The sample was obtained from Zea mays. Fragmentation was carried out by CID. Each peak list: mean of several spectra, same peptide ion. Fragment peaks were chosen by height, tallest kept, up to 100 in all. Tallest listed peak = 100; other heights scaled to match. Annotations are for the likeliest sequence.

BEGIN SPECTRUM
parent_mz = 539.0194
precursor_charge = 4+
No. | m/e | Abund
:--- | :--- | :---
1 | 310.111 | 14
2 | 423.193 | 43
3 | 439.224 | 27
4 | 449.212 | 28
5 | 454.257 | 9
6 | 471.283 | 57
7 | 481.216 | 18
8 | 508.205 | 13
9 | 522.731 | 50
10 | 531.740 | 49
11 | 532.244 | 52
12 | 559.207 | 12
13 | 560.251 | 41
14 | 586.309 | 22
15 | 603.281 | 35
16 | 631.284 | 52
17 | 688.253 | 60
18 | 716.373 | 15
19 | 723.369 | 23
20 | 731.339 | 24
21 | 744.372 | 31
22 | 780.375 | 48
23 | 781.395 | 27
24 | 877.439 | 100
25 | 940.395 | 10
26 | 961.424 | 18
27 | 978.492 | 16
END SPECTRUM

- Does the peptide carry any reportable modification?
  Modified: yes (carbamidomethylation on C8).

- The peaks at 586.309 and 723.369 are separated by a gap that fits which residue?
  Between the peaks lies a gap of 137.060, matching histidine (H), for which the residue mass is 137.059.

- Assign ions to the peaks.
  471.283 y4 | 586.309 y5 +D | 723.369 y6 +H | 780.375 y7 +G | 877.439 y8 +P | 439.224 y8 2+ | 978.492 y9 +T | 423.193 b4 | 560.251 b5 +H | 631.284 b6 +A | 744.372 b7 +I | 961.424 b9 +C[Carbamidomethyl]G | 481.216 b9 2+ | 531.740 b10 2+ +T | 454.257 y4-NH3 | 522.731 b10-H2O 2+ | 716.373 a7 | 310.111 internal-GHD | 449.212 internal-HDPV | 603.281 internal-PGHDPV | 532.244 b10 2+ isotope

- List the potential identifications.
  {"HEVGHAIC[Carbamidomethyl]GTLTPGHDPVQK": "almost certain, 99%"}

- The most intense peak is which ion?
  The signal at m/z 877.439 corresponds to y8, namely the last 8 residues (PGHDPVQK), charge 1+.

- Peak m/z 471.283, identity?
  m/z 471.283: y4, the last 4 residues (PVQK), charge 1+.

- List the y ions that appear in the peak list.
  y4, y5, y6, y7, y8 and y9.